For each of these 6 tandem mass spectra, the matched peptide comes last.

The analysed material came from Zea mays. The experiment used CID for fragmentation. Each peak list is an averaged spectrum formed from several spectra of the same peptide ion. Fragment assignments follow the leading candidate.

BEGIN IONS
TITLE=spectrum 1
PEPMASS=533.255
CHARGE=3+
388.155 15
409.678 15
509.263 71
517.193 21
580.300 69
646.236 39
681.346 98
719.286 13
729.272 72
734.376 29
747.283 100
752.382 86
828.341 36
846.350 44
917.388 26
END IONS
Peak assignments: 747.283 -> b6, 681.346 -> y7, 752.382 -> y8, 729.272 -> b6-H2O, 509.263 -> y5, 580.300 -> y6, 846.350 -> b7, 646.236 -> b5, 828.341 -> b7-H2O, 734.376 -> y8-H2O, 917.388 -> b8, 517.193 -> b4, 388.155 -> b3, 719.286 -> a6
Potential peptides:
1. YSHEETVATASFAGK [99%]

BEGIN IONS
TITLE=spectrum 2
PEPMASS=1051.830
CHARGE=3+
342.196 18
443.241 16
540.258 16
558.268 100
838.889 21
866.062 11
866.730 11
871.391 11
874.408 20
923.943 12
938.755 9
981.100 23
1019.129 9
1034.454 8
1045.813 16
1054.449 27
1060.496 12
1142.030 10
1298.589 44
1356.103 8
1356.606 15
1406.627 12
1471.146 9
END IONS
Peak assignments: 558.268 -> b5, 1298.589 -> y22^2, 981.100 -> y25^3, 838.889 -> y14^2, 874.408 -> y15^2, 342.196 -> b3, 1045.813 -> p-H2O^3, 540.258 -> b5-H2O, 443.241 -> b4, 1356.606 -> y23^2 iso1, 923.943 -> y16^2, 1060.496 -> y18^2, 1406.627 -> b12, 871.391 -> b8, 1142.030 -> y19^2, 1471.146 -> y25^2, 1034.454 -> b9, 1356.103 -> y23^2
Potential peptides:
1. VIETDPSEYC[Carbamidomethyl]IVAPDTEIFC[Carbamidomethyl]DGEPIKR [90%]

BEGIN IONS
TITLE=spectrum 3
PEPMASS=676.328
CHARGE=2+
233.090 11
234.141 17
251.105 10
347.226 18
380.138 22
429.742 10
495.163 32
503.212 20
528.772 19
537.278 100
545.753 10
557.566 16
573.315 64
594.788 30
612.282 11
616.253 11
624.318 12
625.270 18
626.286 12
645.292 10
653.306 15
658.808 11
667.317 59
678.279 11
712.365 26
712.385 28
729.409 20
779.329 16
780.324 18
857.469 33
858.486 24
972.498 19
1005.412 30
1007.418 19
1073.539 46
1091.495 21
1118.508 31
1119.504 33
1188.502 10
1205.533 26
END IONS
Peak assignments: 537.278 -> y9^2, 573.315 -> y5, 667.317 -> p-H2O^2, 1073.539 -> y9, 1119.504 -> b9 iso1, 857.469 -> y7, 495.163 -> b4, 1118.508 -> b9, 594.788 -> y10^2, 1005.412 -> b8, 712.385 -> y6-NH3, 1205.533 -> b10, 858.486 -> y7 iso1, 380.138 -> b3, 729.409 -> y6, 503.212 -> b8^2, 528.772 -> y9-NH3^2, 972.498 -> y8, 347.226 -> y3, 234.141 -> y2, 779.329 -> b6, 1188.502 -> b10-NH3, 251.105 -> a2
Potential peptides:
1. YDTDQRPELSK [99%]

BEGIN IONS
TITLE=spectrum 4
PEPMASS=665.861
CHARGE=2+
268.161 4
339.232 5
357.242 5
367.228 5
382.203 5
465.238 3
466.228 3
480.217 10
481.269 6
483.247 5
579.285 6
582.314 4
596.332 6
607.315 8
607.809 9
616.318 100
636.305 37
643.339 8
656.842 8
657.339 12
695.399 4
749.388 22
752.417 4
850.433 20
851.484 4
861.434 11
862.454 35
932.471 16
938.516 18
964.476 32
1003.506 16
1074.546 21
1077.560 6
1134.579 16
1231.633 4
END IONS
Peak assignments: 616.318 -> y12^2, 636.305 -> y6, 964.476 -> y9, 749.388 -> y7, 850.433 -> y8, 938.516 -> b10, 1134.579 -> y11, 657.339 -> p-NH3^2, 480.217 -> y4, 607.809 -> y12-NH3^2, 607.315 -> y12-H2O^2, 656.842 -> p-H2O^2, 481.269 -> b5, 596.332 -> internal PGLNTL, 1077.560 -> y10, 579.285 -> y5, 339.232 -> a4, 382.203 -> internal PGLN, 367.228 -> b4, 483.247 -> internal PGLNT, 695.399 -> b7, 582.314 -> b6, 851.484 -> b9, 752.417 -> b8, 1231.633 -> y12, 268.161 -> internal PGL
Potential peptides:
1. VPGLNTLGVSMSR [99%]

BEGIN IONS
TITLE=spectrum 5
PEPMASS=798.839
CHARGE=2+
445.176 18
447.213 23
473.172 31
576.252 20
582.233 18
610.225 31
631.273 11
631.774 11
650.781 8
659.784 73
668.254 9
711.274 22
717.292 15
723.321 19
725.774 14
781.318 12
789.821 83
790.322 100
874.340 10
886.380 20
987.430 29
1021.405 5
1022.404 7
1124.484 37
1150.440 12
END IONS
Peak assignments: 790.322 -> p-NH3^2, 789.821 -> p-H2O^2, 659.784 -> y11^2, 1124.484 -> y9, 610.225 -> b5, 473.172 -> b4, 987.430 -> y8, 447.213 -> y4, 711.274 -> b6, 886.380 -> y7, 576.252 -> y5, 723.321 -> y6, 445.176 -> a4, 582.233 -> a5, 717.292 -> y12^2, 725.774 -> b12^2, 1150.440 -> b9, 631.774 -> y10^2 iso1, 631.273 -> y10^2, 874.340 -> b7, 668.254 -> b11^2, 650.781 -> y11-H2O^2, 1021.405 -> b8
Potential peptides:
1. YDGHHTYFEGQDK [99%]

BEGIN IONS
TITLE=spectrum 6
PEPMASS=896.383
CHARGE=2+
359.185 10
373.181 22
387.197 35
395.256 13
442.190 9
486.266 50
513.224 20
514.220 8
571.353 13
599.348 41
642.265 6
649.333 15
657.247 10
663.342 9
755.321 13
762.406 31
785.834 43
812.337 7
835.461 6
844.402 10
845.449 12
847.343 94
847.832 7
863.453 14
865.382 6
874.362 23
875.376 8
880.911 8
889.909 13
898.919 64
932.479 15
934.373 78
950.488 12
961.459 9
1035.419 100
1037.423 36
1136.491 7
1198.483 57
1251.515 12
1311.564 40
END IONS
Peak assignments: 1037.423 -> y9, 874.362 -> y8, 513.224 -> y5-H2O, 1251.515 -> y11, 359.185 -> y3, 875.376 -> y8 iso1, 514.220 -> y5-H2O iso1, 1136.491 -> y10
Potential peptides:
1. VYDYDVYN[Deamidated]DLGDPDK [90%]